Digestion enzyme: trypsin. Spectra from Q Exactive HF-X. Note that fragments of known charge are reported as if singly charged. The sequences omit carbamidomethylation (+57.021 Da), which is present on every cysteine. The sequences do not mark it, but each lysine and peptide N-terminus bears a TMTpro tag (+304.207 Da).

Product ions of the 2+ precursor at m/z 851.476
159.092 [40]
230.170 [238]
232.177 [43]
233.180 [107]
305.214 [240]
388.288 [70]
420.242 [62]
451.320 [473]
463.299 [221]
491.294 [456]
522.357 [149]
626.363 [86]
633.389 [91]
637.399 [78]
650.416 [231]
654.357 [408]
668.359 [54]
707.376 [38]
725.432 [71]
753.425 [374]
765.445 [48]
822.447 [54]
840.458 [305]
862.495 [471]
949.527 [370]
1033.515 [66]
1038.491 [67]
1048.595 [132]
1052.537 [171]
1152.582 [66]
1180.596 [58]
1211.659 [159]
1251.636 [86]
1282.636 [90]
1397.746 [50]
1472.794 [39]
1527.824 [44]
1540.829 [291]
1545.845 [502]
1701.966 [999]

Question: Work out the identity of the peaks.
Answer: 451.320 [y1 +K]; 522.357 [y2 +A]; 650.416 [y3 +Q]; 765.445 [y4 +D]; 862.495 [y5 +P]; 949.527 [y6 +S]; 1048.595 [y7 +V]; 1211.659 [y8 +Y]; 491.294 [b1 +W]; 654.357 [b2 +Y]; 753.425 [b3 +V]; 840.458 [b4 +S]; 1052.537 [b6 +PD]; 1180.596 [b7 +Q]; 1251.636 [b8 +A]; 633.389 [y3-NH3]; 822.447 [b4-H2O]; 463.299 [a1]; 626.363 [a2]; 725.432 [a3]; 159.092 [imm. W]; 305.214 [tag ion]

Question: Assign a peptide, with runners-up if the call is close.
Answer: WYVSPDQAK
Reliability: 99%
Alternatives: none in contention

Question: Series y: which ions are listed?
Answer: y1, y2, y3, y4, y5, y6, y7 and y8.

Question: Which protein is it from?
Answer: Arf-GAP domain and FG repeat-containing protein 2 (AGFG2, A0A9F5IV39), residues 57 to 65.